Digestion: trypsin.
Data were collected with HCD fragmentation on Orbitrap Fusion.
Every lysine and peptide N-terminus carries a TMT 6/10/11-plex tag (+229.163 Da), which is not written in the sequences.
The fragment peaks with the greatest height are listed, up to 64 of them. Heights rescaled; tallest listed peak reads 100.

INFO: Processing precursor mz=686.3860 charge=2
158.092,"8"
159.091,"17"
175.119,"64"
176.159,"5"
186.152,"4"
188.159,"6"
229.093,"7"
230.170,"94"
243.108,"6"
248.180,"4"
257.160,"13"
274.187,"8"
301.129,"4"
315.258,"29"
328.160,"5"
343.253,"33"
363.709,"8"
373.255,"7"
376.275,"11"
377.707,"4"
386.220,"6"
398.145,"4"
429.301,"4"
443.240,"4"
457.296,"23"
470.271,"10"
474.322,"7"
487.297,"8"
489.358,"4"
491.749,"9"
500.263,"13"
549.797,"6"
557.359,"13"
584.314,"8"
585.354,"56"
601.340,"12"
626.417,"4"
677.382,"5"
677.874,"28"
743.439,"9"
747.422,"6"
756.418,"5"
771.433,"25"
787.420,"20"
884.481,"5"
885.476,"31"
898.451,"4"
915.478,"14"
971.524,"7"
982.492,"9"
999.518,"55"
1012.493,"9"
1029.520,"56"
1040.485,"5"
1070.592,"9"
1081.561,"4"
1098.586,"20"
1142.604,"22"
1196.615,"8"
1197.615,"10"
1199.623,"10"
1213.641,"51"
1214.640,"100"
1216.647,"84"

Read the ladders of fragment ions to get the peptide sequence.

For precursor m/z 686.3860 and charge 2+: neutral mass 1370.757 Da.

From a start of water plus a proton (19.018), the y ions read from the C-terminal end:
y1 175.119: +156.101 = R
y2 274.187: +99.068 = V
y3 373.255: +99.068 = V
y4 487.297: +114.042 = N
y5 601.340: +114.043 = N
y6 787.420: +186.080 = W
y7 915.478: +128.058 = Q
y8 1029.520: +114.042 = N
Subtracting the last y ion from MH+: 342.24 = L/I with the terminal +229.16

Reading from the N-terminal end, the b series starts at a proton (1.007):
b1 343.253: +342.246 = L/I with the terminal +229.16
b2 457.296: +114.043 = N
b3 585.354: +128.058 = Q
b4 771.433: +186.079 = W
b5 885.476: +114.043 = N
b6 999.518: +114.042 = N
b7 1098.586: +99.068 = V
Difference between MH+ less water and the last b ion: 255.17 = tentatively R + V, order unknown

Matched peptide: LNQWNNVVR. Calculated mass: 1370.762 Da. Telling L from I takes more than these masses.

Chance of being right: 99%
Explained peaks:
* 158.092 = y1-NH3
* 159.091 = immonium W
* 175.119 = y1
* 229.093 = int(NN)
* 230.170 = intact tag
* 243.108 = int(NQ)
* 257.160 = y2-NH3
* 274.187 = y2
* 301.129 = int(WN)
* 315.258 = a1
* 328.160 = int(NNV)
* 343.253 = b1
* 373.255 = y3
* 429.301 = a2
* 457.296 = b2
* 470.271 = y4-NH3
* 487.297 = y4
* 557.359 = a3
* 584.314 = y5-NH3
* 585.354 = b3
* 601.340 = y5
* 677.382 = precursor-H2O 2+
* 677.874 = precursor-NH3 2+
* 743.439 = a4
* 771.433 = b4
* 787.420 = y6
* 885.476 = b5
* 898.451 = y7-NH3
* 915.478 = y7
* 971.524 = a6
* 982.492 = b6-NH3
* 999.518 = b6
* 1012.493 = y8-NH3
* 1029.520 = y8
* 1070.592 = a7
* 1081.561 = b7-NH3
* 1098.586 = b7